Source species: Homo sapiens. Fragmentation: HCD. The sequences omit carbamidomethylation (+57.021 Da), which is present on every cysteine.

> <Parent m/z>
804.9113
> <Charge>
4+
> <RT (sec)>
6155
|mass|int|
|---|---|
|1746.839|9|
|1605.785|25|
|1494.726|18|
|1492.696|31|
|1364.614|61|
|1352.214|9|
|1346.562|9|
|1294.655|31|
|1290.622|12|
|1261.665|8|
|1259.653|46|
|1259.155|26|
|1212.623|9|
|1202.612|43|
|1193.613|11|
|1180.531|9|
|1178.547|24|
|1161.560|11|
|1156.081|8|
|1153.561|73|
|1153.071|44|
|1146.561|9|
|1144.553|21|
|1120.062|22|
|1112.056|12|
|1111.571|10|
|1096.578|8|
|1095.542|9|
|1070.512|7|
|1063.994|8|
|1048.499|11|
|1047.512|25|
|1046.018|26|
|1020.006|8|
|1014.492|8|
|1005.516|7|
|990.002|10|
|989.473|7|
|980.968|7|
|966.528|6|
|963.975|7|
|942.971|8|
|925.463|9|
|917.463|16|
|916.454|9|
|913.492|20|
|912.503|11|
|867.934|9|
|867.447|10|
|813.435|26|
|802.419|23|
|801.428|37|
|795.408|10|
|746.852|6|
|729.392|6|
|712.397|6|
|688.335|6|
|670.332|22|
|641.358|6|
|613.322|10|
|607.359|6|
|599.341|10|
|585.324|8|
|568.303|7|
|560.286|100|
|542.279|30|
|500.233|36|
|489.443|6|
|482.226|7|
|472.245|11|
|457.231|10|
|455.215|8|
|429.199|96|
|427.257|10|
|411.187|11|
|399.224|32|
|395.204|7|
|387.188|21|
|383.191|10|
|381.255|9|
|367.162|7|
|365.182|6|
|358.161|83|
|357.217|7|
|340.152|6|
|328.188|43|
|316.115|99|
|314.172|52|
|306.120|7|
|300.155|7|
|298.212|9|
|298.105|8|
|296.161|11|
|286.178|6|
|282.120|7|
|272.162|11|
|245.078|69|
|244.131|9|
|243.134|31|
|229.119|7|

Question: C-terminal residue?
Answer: Phenylalanine [F].

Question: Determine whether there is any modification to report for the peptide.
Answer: No, none to report.

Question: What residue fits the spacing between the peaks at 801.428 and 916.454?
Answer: The match is aspartate (D): gap 115.026, residue mass 115.027.

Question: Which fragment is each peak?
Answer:
272.162 b3
282.120 int HGS
296.161 int ELA-H2O
298.105 int ADE-H2O
298.212 int LAL
300.155 int LAD
314.172 int ELA
316.115 int ADE
328.188 int LVD
340.152 int DEL-H2O
357.217 int DKL
358.161 int DEL
387.188 b4
395.204 int HGSL
399.224 int ALVD
427.257 int ELAL
429.199 int LADE
457.231 int DVLE
542.279 y5-H2O
560.286 y5
670.332 y6-H2O
688.335 y6
746.852 y13++
801.428 y7
813.435 b8
867.447 y15++
912.503 b9
916.454 y8
980.968 y17-NH3++
989.473 y17++
1046.018 y18++
1047.512 y9
1095.542 y19++
1144.553 y20-NH3++
1153.071 y20++
1178.547 y10
1193.613 y21-H2O++
1202.612 y21++
1259.155 y22++
1259.653 y22++ isotope
1294.655 y23++
1346.562 y12-H2O
1364.614 y12
1492.696 y13
1605.785 y14

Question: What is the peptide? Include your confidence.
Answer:
#1 SLADELALVDVLEDKLKGEMMDLQHGSLF 0.99